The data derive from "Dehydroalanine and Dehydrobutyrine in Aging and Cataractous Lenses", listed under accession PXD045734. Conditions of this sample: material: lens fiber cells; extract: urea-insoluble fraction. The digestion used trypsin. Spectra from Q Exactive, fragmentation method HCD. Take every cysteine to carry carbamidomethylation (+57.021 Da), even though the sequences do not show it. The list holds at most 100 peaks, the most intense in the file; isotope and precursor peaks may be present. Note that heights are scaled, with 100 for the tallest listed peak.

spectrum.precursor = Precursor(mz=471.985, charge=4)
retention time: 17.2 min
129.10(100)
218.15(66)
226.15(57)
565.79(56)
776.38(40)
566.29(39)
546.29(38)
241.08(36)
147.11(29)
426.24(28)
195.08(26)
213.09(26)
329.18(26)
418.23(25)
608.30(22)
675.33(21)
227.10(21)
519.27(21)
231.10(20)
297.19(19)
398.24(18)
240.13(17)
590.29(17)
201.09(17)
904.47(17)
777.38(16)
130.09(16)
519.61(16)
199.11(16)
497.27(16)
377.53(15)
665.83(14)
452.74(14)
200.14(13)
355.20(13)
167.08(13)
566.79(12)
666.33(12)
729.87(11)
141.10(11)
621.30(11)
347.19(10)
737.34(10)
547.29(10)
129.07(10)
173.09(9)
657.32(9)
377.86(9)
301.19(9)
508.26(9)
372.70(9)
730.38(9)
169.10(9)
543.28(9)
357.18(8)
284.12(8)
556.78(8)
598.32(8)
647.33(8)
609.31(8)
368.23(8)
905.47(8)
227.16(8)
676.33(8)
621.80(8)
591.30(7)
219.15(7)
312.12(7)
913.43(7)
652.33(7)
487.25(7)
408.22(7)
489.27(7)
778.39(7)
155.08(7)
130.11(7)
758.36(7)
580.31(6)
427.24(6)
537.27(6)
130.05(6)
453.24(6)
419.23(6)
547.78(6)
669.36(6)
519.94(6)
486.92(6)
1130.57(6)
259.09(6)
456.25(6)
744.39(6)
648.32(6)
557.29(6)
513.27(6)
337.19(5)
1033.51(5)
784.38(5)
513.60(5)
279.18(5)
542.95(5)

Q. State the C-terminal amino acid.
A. Lysine, i.e. K.

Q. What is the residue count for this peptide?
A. The peptide has 18 residues.

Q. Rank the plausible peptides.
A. EEAPKAEPEKTEGAAEAK
Estimated confidence: almost certain
Competing matches: none found

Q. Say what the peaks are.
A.
m/z 129.10: y1-18
m/z 218.15: y2
m/z 226.15: internal PK
m/z 565.79: y11^2
m/z 776.38: y8
m/z 566.29: y11^2 isotope
m/z 546.29: y6
m/z 241.08: b2-18
m/z 147.11: y1
m/z 426.24: internal EAPK
m/z 329.18: y3-18
m/z 418.23: y4
m/z 608.30: b6-18
m/z 675.33: y7
m/z 227.10: internal EP
m/z 519.27: y15^3
m/z 231.10: a2
m/z 297.19: internal APK
m/z 201.09: internal EA
m/z 904.47: y9
m/z 777.38: y8 isotope
m/z 130.09: y1-17
m/z 519.61: y15^3 isotope
m/z 199.11: internal EP-28
m/z 377.53: y11^3
m/z 665.83: y13^2
m/z 452.74: y9^2
m/z 200.14: y2-18
m/z 355.20: internal PEK
m/z 566.79: y11^2 2nd isotope
m/z 666.33: y13^2 isotope
m/z 729.87: y14^2
m/z 141.10: internal AP-28
m/z 621.30: y12-18^2
m/z 347.19: y3
m/z 737.34: b7-18
m/z 547.29: y6 isotope
m/z 129.07: internal GA
m/z 173.09: internal EA-28
m/z 657.32: y7-18
m/z 377.86: y11^3 isotope
m/z 508.26: y10-18^2
m/z 730.38: y14^2 isotope
m/z 169.10: internal AP
m/z 543.28: y16^3 isotope
m/z 556.78: y11-18^2
m/z 609.31: b6-18 isotope
m/z 368.23: internal APKA
m/z 905.47: y9 isotope
m/z 227.16: internal PK isotope
m/z 676.33: y7 isotope
m/z 621.80: y12-18^2 isotope
m/z 219.15: y2 isotope
m/z 312.12: b3-18
m/z 652.33: internal PKAEPE
m/z 487.25: y14^3 isotope
m/z 489.27: y5
m/z 778.39: y8 2nd isotope
m/z 130.11: y1-18 isotope
m/z 758.36: y8-18
m/z 427.24: internal EAPK isotope
m/z 537.27: b5-18
m/z 453.24: y9^2 isotope
m/z 419.23: y4 isotope
m/z 519.94: y15^3 2nd isotope
m/z 486.92: y14^3
m/z 1130.57: y11
m/z 259.09: b2
m/z 456.25: internal PEKT
m/z 557.29: y11-18^2 isotope
m/z 337.19: internal PEK-18
m/z 1033.51: y10
m/z 542.95: y16^3
Probably mixed in: KTEAPAAPAAQETK, 3+, precursor 471.58. Ions: b6 598.32, y6 647.33, b7 669.36, y7 744.39